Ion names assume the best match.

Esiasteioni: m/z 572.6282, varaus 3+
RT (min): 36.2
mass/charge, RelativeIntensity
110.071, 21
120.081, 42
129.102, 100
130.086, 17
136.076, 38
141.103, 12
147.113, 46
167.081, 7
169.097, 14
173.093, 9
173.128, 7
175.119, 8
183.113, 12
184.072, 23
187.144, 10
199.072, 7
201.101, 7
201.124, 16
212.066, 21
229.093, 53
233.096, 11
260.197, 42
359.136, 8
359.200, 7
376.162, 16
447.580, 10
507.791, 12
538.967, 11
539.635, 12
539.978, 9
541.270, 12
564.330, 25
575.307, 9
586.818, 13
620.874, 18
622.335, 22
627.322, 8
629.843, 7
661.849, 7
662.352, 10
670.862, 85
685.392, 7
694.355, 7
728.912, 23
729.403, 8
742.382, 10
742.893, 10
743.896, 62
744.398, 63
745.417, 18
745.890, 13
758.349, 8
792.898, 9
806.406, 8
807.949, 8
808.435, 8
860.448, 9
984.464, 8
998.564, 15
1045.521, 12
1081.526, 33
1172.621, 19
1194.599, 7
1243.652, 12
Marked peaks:
mz,ion
147.113,y1
260.197,y2
998.564,y8
1172.621,y10
586.818,y10^2
1243.652,y11
622.335,y11^2
670.862,y12^2
447.580,y12^3
744.398,y13^2
229.093,b2
376.162,b3
129.102,y1-H2O
130.086,y1-NH3
661.849,y12-H2O^2
662.352,y12-NH3^2
792.898,y14-NH3^2
212.066,b2-NH3
359.136,b3-NH3
201.101,a2
141.103,PA-CO internal
169.097,PA internal
120.081,imm. F
Best candidate: NNFPASSPERLQDLK, 99%
Chemical formula: C74H118N22O25
Monoisotopic mass: 1714.8638 Da
Explained intensity: 54%
Cleavages seen: 7 of 14
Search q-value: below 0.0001
Precursor neutral mass: 1714.863 Da
Stretches of unproven order: P8-D13

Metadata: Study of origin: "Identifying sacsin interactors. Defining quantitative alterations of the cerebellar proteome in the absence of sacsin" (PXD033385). The study's record names Homo sapiens and Mus musculus. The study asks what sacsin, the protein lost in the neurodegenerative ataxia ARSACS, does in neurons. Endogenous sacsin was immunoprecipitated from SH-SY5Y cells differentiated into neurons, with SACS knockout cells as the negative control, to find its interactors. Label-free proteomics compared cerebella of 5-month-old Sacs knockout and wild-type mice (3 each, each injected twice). Sample conditions: strain: C57BL/6; material: cerebellum; genotype: wild type; extract: whole tissue lysate (8 M urea); method: Orbitrap Exploris 480. The sample was digested using trypsin. Fragmentation | HCD.